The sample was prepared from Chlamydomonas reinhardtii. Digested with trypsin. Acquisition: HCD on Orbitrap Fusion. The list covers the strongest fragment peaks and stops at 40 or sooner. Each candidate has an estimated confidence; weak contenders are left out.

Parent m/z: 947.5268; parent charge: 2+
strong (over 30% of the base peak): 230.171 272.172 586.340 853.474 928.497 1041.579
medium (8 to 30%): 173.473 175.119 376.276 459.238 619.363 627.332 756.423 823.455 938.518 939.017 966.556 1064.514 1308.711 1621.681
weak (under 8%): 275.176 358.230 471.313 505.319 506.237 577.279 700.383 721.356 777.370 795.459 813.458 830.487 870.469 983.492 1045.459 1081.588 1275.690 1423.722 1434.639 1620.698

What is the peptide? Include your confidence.
(tmt)-GALDGGLDIPHNEK(tmt)
Confidence in the match: 99%

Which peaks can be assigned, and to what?
230.171: tag ion; 358.230: b2; 376.276: y1; 471.313: b3; 505.319: y2; 586.340: b4; 619.363: y3; 700.383: b6; 756.423: y4; 795.459: b7-H2O; 853.474: y5; 928.497: b8; 938.518: p-H2O++; 939.017: p-NH3++; 966.556: y6; 1041.579: b9; 1081.588: y7; 1275.690: b11; 1308.711: y10

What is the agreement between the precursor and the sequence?
Error in ppm: +1.5 (calculated m/z 947.5254).